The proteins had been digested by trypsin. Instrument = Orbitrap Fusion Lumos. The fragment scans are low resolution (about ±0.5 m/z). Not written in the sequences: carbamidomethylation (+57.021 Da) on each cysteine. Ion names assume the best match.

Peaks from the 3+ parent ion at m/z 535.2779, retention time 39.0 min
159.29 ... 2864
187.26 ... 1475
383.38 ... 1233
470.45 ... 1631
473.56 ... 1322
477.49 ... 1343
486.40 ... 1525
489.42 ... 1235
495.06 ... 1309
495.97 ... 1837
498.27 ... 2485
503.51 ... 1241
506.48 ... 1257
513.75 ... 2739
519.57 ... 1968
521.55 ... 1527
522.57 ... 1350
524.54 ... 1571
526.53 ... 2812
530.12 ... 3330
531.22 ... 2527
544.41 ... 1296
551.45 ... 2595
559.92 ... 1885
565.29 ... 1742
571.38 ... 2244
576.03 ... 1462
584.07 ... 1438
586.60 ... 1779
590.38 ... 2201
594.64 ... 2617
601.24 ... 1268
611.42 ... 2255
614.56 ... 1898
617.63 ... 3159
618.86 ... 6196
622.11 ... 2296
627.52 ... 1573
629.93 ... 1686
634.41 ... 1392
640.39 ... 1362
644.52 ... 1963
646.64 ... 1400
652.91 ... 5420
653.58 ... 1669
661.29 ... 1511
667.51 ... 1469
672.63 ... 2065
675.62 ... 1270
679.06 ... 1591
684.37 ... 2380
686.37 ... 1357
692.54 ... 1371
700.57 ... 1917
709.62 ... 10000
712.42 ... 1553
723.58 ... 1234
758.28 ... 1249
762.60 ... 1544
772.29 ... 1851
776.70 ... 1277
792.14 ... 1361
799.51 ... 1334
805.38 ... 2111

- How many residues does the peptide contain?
  The peptide has 15 residues.

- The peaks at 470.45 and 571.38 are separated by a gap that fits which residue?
  The gap comes to 100.93. The residue that fits is threonine (T), residue mass 101.05.

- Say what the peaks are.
  470.45 -> y4; 571.38 -> y5; 805.38 -> y7; 495.97 -> y9++; 559.92 -> y10++; 617.63 -> y11++; 652.91 -> y12++; 709.62 -> y13++; 187.26 -> b2; 486.40 -> b5; 799.51 -> b8

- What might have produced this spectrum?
  SVLADQGKSFTASHR (0.99)

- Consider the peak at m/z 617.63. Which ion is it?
  It is y11++ at m/z 617.63: the last 11 residues (DQGKSFTASHR), charge 2+.

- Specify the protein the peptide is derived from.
  Bcl-2-associated transcription factor 1 isoform X1 (BCLAF1, A0A6J0SJ55), residues 414 to 428.

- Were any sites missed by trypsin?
  Yes, 1; the enzyme did not cut after K8.